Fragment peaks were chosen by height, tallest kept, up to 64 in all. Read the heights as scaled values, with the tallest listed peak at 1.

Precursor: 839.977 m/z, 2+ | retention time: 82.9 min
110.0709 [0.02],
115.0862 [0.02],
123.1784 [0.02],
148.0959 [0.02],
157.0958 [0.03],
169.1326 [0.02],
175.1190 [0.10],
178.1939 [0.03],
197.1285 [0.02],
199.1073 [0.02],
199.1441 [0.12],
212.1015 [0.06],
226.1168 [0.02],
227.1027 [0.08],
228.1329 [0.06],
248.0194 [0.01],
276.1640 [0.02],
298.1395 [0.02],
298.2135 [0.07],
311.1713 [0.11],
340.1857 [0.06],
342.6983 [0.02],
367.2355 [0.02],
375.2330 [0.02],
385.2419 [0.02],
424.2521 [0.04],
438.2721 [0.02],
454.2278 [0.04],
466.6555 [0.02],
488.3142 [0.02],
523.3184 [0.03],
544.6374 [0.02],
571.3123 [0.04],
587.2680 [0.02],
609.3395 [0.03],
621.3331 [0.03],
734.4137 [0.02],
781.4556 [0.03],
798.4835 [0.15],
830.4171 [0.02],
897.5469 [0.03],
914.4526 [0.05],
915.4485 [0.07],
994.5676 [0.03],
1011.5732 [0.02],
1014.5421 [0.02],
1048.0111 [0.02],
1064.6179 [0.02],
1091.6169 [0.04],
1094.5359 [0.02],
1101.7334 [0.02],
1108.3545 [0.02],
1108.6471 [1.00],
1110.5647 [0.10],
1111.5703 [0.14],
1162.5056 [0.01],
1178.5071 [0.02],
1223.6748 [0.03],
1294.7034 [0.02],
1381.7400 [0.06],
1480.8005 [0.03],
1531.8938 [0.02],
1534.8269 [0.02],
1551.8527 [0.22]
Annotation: 169.1326 [internal VP-CO], 175.1190 [y1], 197.1285 [internal VP], 199.1441 [b2], 212.1015 [internal PN], 276.1640 [y2], 298.2135 [b3], 311.1713 [internal PNV], 367.2355 [b4-H2O], 375.2330 [y3], 385.2419 [b4], 424.2521 [internal PNVI], 438.2721 [b5-H2O], 488.3142 [y4], 571.3123 [b6], 621.3331 [internal PNVPNV], 781.4556 [y7-NH3], 798.4835 [y7], 897.5469 [y8], 994.5676 [y9-NH3], 1091.6169 [y10-NH3], 1108.6471 [y10], 1223.6748 [y11], 1294.7034 [y12], 1381.7400 [y13], 1480.8005 [y14], 1534.8269 [y15-NH3], 1551.8527 [y15]
Putative IDs:
* [Dimethyl]-VAVSADPNVPNVIVTR - probable
Molecular formula: C74H127N21O23 | Matched intensity: 68% | Protein's organism: Mus musculus | Measured neutral mass: 1677.939 Da | Order not shown by the fragments: P7-N8, P10-V12

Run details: Biological source: Mus musculus. The study asks which neuronal proteins are proteolytically processed during glutamate-induced excitotoxicity, using N-terminomics (TAILS) on cultured mouse cortical neurons. Untreated neurons and neurons treated with 100 µM glutamate, with or without 20 µM calpeptin, for 30 or 240 min were differentially dimethyl-labelled and combined 1:1, in three biological replicates. These runs appear to be fractions of a calpeptin plus glutamate, 240 min, replicate 3 mix. Recorded for this sample: strain: C57BL/6; material: primary cortical neurons (embryonic, 7 days in vitro); medium: neurobasal medium with B27; extract: N-terminal peptide enrichment (TAILS); fraction: fraction 1. Enzymatic digestion was performed using trypsin. Note that the data were acquired on LTQ Orbitrap with HCD fragmentation.